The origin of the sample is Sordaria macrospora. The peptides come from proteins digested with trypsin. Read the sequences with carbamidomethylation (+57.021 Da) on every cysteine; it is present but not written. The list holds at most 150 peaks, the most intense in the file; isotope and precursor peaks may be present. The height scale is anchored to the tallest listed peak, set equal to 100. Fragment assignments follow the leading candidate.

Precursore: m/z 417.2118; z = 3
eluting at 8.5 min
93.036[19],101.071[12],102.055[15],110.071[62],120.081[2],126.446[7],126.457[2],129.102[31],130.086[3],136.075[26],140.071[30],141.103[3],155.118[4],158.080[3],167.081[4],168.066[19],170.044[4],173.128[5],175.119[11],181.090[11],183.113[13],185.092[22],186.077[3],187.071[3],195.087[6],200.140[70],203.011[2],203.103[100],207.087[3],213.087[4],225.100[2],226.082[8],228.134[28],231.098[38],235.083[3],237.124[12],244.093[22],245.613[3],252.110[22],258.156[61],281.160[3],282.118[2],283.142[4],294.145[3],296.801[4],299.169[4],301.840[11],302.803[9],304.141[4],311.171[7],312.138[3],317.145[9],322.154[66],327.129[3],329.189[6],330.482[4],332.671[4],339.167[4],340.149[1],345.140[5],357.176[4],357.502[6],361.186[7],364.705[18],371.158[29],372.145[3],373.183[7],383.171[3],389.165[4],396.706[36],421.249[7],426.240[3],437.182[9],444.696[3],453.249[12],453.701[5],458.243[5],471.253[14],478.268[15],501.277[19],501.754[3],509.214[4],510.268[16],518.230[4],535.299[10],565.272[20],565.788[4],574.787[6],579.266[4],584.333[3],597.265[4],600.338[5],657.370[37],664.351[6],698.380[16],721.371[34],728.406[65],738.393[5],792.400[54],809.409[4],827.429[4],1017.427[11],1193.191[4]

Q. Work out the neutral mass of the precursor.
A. 1248.614 Da. Working: subtract the proton mass 1.00728 from the m/z, then multiply by 3.

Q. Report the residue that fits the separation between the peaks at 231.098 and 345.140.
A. It works out to 114.042, which fits asparagine (N) (residue mass 114.043).

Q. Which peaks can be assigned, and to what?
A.
102.06  E immonium
175.12  y1
203.10  a2
213.09  b2-H2O
228.13  int(AGV)
231.10  b2
258.16  y2-CH4SO
283.14  y4^2+
299.17  int(NIA)
317.15  a3
322.15  y2
327.13  b3-H2O
329.19  y6-CH4SO^2+
332.67  y5^2+
339.17  int(ENI-H2O)
345.14  b3
357.18  int(ENI)
361.19  y6^2+
364.71  y7-CH4SO^2+
373.18  y3-CH4SO
396.71  y7^2+
421.25  y8-CH4SO^2+
437.18  y3
453.25  y8^2+
478.27  y9-CH4SO^2+
501.28  y4-CH4SO
501.75  y9-NH3^2+
510.27  y9^2+
565.27  y4
565.79  y10-H2O^2+
574.79  y10^2+
657.37  y6-CH4SO
664.35  y5
721.37  y6
728.41  y7-CH4SO
792.40  y7

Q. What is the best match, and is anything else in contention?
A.
1. TENIAGVKDM(+15.99)R [99%]

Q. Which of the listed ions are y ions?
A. y1, y2, y3, y4, y5, y6, y7, y8, y9 and y10.